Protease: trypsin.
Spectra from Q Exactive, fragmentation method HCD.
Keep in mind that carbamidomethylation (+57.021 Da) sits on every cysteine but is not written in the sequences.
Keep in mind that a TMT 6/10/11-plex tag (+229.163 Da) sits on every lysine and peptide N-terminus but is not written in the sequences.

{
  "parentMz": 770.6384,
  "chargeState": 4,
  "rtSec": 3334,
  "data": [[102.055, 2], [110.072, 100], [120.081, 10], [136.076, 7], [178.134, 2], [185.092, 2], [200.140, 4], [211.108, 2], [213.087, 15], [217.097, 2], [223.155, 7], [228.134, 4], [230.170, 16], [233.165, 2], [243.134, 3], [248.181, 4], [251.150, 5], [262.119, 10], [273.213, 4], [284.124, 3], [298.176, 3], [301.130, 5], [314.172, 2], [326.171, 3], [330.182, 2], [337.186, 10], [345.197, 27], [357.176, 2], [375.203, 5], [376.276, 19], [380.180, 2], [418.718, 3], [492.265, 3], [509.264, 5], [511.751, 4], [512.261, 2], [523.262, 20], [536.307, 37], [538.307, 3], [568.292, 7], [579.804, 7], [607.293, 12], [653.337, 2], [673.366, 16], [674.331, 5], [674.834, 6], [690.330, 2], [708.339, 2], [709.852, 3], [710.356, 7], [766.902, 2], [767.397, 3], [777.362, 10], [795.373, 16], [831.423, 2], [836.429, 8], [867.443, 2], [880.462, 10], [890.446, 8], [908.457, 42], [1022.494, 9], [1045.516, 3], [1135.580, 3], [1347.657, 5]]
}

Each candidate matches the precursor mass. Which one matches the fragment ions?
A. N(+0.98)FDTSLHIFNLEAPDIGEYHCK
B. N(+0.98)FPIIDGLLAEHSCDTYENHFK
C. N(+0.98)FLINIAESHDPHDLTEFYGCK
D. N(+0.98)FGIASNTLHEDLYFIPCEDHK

A, peptide N(+0.98)FDTSLHIFNLEAPDIGEYHCK.

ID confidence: almost certain, 99%
Peaks accounted for: y1+ 376.28, y2+ 536.31, y3+ 673.37, y3++ 337.19, y4+ 836.43, y4++ 418.72, y6+ 1022.49, y6++ 511.75, y7+ 1135.58, y7++ 568.29, y9+ 1347.66, y9++ 674.33, y10++ 709.85, b1+ 345.20, b2+ 492.27, b3+ 607.29, b4+ 708.34, b5+ 795.37, b6+ 908.46, b7+ 1045.52, b7++ 523.26, b8++ 579.80, b9++ 653.34, b10++ 710.36, b11++ 766.90, b12++ 831.42, b4-H2O+ 690.33, b5-H2O+ 777.36, b6-H2O+ 890.45, a6+ 880.46, internal-PD-CO 185.09, internal-NL-CO 200.14, internal-PD 213.09, internal-LH-CO 223.16, internal-NL 228.13, internal-LE 243.13, internal-LH 251.15, internal-FN 262.12, internal-APD 284.12, internal-YH 301.13, internal-LEA 314.17, internal-PDI 326.17, internal-NLE 357.18, internal-IFN 375.20, internal-HIFN 512.26, immonium E 102.06, immonium H 110.07, immonium F 120.08, immonium Y 136.08, intact tag 230.17, y9++ M+1 674.83, b11++ M+1 767.40